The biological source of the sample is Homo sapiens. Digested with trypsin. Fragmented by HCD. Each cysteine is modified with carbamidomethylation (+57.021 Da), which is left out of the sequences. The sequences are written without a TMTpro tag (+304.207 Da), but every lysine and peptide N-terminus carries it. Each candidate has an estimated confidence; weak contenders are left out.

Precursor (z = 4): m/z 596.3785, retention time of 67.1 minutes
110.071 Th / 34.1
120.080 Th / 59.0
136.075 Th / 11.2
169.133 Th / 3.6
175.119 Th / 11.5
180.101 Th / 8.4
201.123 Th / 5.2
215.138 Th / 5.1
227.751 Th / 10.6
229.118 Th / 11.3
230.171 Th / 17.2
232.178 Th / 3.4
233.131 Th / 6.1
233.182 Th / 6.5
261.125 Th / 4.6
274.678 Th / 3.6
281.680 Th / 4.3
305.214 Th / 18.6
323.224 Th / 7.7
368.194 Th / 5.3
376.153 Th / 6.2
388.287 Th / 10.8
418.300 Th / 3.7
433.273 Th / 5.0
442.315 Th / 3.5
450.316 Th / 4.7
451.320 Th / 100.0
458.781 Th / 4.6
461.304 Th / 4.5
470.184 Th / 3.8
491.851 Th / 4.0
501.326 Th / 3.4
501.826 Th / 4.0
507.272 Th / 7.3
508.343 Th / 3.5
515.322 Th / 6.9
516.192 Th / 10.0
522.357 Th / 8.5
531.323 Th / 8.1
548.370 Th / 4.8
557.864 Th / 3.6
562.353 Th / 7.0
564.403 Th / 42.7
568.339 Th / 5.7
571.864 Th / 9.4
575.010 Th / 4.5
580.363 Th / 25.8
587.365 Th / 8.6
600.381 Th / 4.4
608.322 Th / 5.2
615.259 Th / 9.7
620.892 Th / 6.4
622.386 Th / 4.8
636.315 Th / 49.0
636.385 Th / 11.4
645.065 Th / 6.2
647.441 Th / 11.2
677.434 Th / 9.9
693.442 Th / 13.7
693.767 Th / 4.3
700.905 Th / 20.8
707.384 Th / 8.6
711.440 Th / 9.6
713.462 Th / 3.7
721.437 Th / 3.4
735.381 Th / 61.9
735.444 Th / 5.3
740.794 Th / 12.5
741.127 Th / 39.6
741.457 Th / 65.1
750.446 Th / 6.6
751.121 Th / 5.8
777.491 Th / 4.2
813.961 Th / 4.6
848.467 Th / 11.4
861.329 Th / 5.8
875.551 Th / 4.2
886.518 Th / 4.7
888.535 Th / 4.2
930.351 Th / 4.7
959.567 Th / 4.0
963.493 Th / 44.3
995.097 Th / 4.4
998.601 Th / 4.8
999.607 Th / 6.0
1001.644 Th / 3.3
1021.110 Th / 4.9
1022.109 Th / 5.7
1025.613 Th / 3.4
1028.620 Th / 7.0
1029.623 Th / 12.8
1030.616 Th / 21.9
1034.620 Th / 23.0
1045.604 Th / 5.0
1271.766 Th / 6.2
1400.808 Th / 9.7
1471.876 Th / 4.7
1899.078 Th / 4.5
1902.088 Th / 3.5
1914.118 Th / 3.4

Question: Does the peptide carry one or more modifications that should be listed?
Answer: Modifications to report: none.

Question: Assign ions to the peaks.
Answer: {"451.32": "y(1) +K", "442.32": "y(2) 2+ +K", "491.85": "y(3) 2+ +V", "620.89": "y(5) 2+ +EE", "677.43": "y(6) 2+ +L", "777.49": "y(8) 2+ +SI", "274.68": "b(2) 2+ +SR", "458.78": "b(6) 2+", "515.32": "b(7) 2+ +I", "571.86": "b(8) 2+ +L", "1271.77": "b(9) +E", "636.39": "b(9) 2+", "1400.81": "b(10) +E", "700.91": "b(10) 2+", "750.45": "b(11) 2+ +V", "531.32": "b(2)-NH3", "741.46": "b(4)-NH3", "305.21": "cleaved tag"}

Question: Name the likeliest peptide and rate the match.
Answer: SRPIASILEEVKK
Assignment confidence: almost certain
Alternative assignments: none found

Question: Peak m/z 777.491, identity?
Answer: You are looking at y(8) 2+ at m/z 777.491, which corresponds to the last 8 residues (SILEEVKK), charge 2+.

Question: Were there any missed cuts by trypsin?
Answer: Cleavage was missed after K12, for a total of 1.

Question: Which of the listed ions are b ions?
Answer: b2, b6, b7, b8, b9, b10 and b11.